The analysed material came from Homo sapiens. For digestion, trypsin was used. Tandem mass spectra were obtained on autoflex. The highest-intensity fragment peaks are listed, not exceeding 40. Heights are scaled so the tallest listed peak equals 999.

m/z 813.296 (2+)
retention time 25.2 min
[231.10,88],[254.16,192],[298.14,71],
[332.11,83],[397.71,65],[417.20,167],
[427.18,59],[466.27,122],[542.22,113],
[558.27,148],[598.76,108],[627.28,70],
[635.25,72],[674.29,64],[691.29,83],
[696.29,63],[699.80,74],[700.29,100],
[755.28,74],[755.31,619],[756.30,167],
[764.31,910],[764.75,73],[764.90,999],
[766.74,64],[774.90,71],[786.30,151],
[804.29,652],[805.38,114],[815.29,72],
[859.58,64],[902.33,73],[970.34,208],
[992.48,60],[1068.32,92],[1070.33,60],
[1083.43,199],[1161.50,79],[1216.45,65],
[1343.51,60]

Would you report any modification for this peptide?
Yes, list phosphorylation on S6.

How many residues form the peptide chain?
The peptide is 13 residues long.

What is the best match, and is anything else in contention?
  ESDILS(+79.97)DEDDDHR (prob. 0.99)

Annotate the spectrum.
y4 = 542.22; y6 = 786.30; y8 = 1068.32; b3 = 332.11; b5 = 558.27; y8-H3PO4 = 970.34; y9-H3PO4 = 1083.43; y10-H3PO4²⁺ = 598.76; y12-H3PO4²⁺ = 699.80; b4-H2O = 427.18; b6-H3PO4 = 627.28; b11-H3PO4 = 1216.45; parent-H3PO4²⁺ = 764.31; parent-H2O²⁺ = 804.29

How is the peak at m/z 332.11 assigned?
m/z 332.11, ion b3, the first 3 residues (ESD), charge 1+.